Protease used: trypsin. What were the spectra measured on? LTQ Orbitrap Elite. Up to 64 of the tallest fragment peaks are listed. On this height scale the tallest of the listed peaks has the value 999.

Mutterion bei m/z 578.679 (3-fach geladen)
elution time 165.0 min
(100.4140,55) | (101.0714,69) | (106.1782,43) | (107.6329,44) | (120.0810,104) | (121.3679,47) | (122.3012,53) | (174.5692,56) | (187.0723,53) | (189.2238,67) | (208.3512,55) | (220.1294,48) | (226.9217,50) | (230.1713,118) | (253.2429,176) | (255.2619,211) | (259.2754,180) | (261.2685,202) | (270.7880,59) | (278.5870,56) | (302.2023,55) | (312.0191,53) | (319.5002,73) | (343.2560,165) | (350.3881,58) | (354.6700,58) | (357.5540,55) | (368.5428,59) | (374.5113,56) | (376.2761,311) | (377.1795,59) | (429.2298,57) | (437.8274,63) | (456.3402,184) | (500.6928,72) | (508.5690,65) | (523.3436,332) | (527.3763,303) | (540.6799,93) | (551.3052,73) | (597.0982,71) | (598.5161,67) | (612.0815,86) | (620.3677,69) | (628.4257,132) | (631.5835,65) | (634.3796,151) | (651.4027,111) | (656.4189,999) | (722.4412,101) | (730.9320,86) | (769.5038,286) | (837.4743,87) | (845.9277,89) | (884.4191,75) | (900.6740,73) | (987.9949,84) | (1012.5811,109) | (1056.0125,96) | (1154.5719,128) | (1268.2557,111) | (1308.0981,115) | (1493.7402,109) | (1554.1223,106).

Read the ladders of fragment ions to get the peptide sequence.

With m/z 578.679 and charge 3+, the precursor has a neutral mass of 1733.015 Da.

y series, C-terminal residue first, counted from water plus a proton (19.018):
y1 376.2761: +357.2583 = K(+229.16)
y2 523.3436: +147.0675 = F
y3 651.4027: +128.0591 = Q
y4 722.4412: +71.0385 = A
y5 837.4743: +115.0331 = D
MH+ - last y ion: 896.55 = a gap (residues unknown)

b series, N-terminal residue first, counted from a proton (1.007):
b1 343.2560: +342.2487 = L/I with the terminal +229.16
b2 456.3402: +113.0842 = L/I
b3 527.3763: +71.0361 = A
b4 656.4189: +129.0426 = E
b5 769.5038: +113.0849 = L/I
b7 1012.5811: +243.0773 = a gap consistent with D + Q, or E + N

Between the cleavages of b 769.5038 and y 837.4743, by the precursor mass: 128.05 = Q

matched_peptide = [TMT6plex]-LIAELQDAQFK[TMT6plex]; calculated_mass = 1733.013 Da. Note that the steps do not separate L from I.

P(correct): 0.99
Assignments: 656.42 b4; 523.34 y2; 376.28 y1; 527.38 b3; 769.50 b5; 456.34 b2; 343.26 b1; 634.38 y3-NH3; 628.43 a4; 230.17 tag ion; 651.40 y3; 1012.58 b7; 120.08 F immonium; 722.44 y4; 837.47 y5; 101.07 Q immonium; 187.07 DA internal